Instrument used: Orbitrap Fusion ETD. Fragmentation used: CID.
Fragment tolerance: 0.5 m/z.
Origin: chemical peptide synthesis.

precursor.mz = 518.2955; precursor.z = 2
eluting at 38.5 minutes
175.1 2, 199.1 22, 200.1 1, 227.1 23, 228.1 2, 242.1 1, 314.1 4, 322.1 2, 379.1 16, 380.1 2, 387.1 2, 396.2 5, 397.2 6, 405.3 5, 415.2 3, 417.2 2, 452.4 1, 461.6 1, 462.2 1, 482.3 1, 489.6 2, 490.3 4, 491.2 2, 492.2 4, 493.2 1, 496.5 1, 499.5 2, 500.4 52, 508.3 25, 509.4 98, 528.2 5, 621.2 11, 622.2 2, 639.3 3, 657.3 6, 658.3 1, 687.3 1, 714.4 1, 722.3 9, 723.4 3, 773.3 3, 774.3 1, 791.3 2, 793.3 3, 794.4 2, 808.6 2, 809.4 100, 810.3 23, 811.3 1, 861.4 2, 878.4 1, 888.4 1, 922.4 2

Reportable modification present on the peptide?
No, none.

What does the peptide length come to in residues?
Residues: 9.

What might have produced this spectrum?
- LLSTLEGFR [99%]

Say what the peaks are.
ion	m/z
y_1	175.1
a_2	199.1
b_2	227.1
b_3	314.1
y_2	322.1
y_3	379.1
y_3 iso1	380.1
y_7-H2O^2	396.2
b_4-H2O	397.2
y_7^2	405.3
b_4	415.2
y_4-H2O	490.3
y_4	508.3
p-H2O^2	509.4
b_5	528.2
y_5	621.2
y_5 iso1	622.2
b_6-H2O	639.3
b_6	657.3
b_6 iso1	658.3
b_7	714.4
y_6	722.3
y_6 iso1	723.4
y_7-H2O	791.3
y_7	809.4
y_7 iso1	810.3
b_8	861.4
y_8	922.4

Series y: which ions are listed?
y1, y2, y3, y4, y5, y6, y7 and y8.

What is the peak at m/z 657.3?
At m/z 657.3 the ion is b_6, which denotes the first 6 residues (LLSTLE), charge 1+.